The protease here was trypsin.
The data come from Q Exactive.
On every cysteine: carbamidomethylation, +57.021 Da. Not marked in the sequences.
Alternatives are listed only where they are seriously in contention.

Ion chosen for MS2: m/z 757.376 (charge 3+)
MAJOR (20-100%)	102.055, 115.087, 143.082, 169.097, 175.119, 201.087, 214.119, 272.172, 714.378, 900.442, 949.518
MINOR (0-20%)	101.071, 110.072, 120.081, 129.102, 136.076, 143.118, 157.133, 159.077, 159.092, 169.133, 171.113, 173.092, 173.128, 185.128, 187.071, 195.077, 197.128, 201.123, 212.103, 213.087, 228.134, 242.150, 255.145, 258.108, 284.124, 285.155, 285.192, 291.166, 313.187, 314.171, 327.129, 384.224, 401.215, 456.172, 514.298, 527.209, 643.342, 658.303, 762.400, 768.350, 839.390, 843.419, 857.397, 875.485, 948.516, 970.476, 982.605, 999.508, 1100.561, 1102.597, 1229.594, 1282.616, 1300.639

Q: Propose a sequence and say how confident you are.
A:
1. AAAVAEDGTAIAETVGEAELEPR | 99%

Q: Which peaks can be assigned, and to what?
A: 175.119 (y1), 272.172 (y2), 401.215 (y3), 514.298 (y4), 643.342 (y5), 714.378 (y6), 843.419 (y7), 900.442 (y8), 999.508 (y9), 1100.561 (y10), 1229.594 (y11), 1300.639 (y12), 143.082 (b2), 214.119 (b3), 313.187 (b4), 384.224 (b5), 857.397 (b10), 970.476 (b11), 255.145 (y2-NH3), 1282.616 (y12-H2O), 768.350 (b9-H2O), 839.390 (b10-H2O), 115.087 (a2), 285.192 (a4), 143.118 (internal AV-CO), 157.133 (internal AI-CO), 159.077 (internal GT), 171.113 (internal AV), 173.092 (internal TA), 173.128 (internal TV-CO), 185.128 (internal AI), 187.071 (internal GE), 201.087 (internal AE), 201.123 (internal TV), 242.150 (internal AAV), 258.108 (internal GEA), 314.171 (internal IAE), 102.055 (imm. E)